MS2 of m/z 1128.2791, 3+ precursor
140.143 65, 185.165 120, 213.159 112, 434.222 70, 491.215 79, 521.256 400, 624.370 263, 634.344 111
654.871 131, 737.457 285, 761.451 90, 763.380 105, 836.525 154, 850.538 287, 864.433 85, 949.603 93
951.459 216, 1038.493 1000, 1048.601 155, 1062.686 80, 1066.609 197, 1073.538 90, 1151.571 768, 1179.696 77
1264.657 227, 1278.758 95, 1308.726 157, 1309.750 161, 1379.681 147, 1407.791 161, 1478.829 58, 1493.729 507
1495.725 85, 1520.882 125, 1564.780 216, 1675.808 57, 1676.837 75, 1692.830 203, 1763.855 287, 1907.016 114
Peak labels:
434.222	y4
521.256	y5 +S
634.344	y6 +I
763.380	y7 +E
864.433	y8 +T
951.459	y9 +S
1038.493	y10 +S
1151.571	y11 +I
1264.657	y12 +I
1379.681	y13 +D
1493.729	y14 +N
1564.780	y15 +A
1692.830	y16 +Q
1763.855	y17 +A
213.159	b2 +IV
624.370	b6
737.457	b7 +L
836.525	b8 +V
949.603	b9 +L
1062.686	b10 +L
1278.758	b12 +SE
1520.882	b14 +IE
1675.808	y16-NH3
185.165	a2
Proposed peptide: IVPAKDLVLLSEIEVAQANDIISSTEISSAEK (confidence 0.99)
Modified residues: none | Formula: C148H252N36O53 | Protein: Microtubule-associated protein 4 (MAP4, P27816) | Residues: 404-435 | Protein's organism: Homo sapiens | Neutral mass: 3381.815 Da

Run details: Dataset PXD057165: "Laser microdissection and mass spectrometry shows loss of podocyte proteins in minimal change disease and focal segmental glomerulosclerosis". Sample from Homo sapiens. Digest: trypsin. The mass spectrometer was Q Exactive.